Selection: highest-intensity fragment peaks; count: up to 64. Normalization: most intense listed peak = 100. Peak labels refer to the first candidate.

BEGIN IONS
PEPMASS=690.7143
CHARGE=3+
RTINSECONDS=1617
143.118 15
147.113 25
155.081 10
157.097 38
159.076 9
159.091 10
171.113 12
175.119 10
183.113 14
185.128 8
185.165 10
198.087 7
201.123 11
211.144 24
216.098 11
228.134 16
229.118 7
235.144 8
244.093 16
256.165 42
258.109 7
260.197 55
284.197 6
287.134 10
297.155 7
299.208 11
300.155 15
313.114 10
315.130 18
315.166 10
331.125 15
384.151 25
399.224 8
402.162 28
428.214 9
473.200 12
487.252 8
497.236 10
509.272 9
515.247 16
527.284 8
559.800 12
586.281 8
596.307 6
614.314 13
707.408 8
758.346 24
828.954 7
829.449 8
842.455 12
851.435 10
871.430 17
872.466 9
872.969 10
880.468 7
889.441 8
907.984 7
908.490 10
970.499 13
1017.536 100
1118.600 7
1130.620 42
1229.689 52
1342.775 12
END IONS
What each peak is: none
Likeliest peptide: not identified
Neutral mass: 2069.121 Da

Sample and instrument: Proteolytic enzyme: trypsin. Mass spectrometer: Q Exactive. Fragmentation method: HCD.